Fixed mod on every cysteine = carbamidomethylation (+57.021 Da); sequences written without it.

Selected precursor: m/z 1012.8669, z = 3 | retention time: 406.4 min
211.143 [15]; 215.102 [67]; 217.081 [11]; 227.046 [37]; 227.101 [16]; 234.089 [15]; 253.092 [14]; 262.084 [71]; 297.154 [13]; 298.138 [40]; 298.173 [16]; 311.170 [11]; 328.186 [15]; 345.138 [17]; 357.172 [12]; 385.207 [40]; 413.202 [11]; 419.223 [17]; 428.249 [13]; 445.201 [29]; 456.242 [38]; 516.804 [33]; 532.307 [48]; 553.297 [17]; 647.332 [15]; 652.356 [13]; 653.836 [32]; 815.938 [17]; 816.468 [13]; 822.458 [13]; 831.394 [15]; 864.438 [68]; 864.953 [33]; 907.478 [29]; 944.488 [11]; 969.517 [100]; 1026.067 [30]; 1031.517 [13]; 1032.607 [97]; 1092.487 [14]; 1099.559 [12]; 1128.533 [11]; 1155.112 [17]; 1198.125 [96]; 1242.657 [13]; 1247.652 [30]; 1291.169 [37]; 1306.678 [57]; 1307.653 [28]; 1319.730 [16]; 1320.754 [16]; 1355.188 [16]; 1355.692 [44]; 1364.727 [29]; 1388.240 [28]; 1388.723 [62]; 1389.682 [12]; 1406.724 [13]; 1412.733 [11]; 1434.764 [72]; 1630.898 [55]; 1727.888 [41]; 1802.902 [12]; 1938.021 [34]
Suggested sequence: DVLGASVSEQLPLPEHGVTTVFIDLGNTK (99%)
PTMs: none
Formula: C135H218N34O45
Theoretical neutral mass: 3035.5815 Da
Share of listed intensity explained: 50%
Bond coverage: 14 of 28
Observed mass: 3035.579 Da
Residues whose order the peaks leave open: D1-V2, S8-Q10, P12-L13, P14-H16, G17-V21, F22-I23, G26-K29
Explained peaks: int. LP 211.14 | b2 215.10 | int. SE 217.08 | int. PE 227.10 | b3 328.19 | int. SEQ 345.14 | b4 385.21 | y4 419.22 | a5 428.25 | b5 456.24 | y5 532.31 | y6 647.33 | y16++ 864.44 | y8 907.48 | y18++ 969.52 | y19++ 1026.07 | b11 1099.56 | y22++ 1198.13 | y23++ 1247.65 | y24++ 1291.17 | y26++ 1355.19 | y26++ isotope 1355.69 | y13 1364.73 | b14-H2O 1388.72 | y16 1727.89 | y18 1938.02

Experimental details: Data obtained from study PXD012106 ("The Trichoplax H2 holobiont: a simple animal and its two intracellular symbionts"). Species sampled: Trichoplax sp. H2. The sample: material: whole animals. Proteins were cut into peptides with trypsin. How were the spectra acquired? On Q Exactive, using HCD.